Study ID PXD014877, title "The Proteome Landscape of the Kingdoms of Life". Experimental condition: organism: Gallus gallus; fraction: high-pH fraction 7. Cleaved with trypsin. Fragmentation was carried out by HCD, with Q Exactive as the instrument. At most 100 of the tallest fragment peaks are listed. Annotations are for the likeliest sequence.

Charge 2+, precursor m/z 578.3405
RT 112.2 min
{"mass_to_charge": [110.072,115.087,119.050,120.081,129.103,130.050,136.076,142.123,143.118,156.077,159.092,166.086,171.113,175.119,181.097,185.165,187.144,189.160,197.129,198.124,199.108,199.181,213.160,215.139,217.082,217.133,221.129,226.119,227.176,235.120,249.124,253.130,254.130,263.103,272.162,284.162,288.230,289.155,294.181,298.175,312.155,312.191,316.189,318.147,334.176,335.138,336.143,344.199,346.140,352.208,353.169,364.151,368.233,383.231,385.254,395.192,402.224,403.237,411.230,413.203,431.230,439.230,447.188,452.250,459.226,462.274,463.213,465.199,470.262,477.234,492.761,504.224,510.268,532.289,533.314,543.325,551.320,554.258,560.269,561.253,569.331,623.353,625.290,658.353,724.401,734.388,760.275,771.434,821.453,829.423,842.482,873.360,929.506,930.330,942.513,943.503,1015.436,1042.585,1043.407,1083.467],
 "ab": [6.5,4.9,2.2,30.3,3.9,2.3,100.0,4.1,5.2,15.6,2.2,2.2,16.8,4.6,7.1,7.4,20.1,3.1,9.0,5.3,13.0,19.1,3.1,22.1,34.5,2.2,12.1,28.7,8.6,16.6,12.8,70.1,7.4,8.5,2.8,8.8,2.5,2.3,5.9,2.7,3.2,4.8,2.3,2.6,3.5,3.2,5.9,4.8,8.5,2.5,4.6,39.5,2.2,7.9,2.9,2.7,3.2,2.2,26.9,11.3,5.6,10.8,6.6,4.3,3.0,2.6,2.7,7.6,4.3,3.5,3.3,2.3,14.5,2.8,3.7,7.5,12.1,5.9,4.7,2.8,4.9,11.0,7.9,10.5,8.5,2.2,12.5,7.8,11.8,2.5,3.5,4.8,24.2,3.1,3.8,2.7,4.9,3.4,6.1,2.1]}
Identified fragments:
175.119	y1 +R
385.254	y3 +PI
543.325	y5 +SA
272.162	y5^2+
658.353	y6 +D
842.482	y8 +AL
929.506	y9 +S
1042.585	y10 +L
227.176	b2 +IL
771.434	b8
368.233	y3-NH3
199.181	a2
569.331	p-H2O^2+
Best hit: ILSALDSAPIR, 0.80; else none of these, 0.20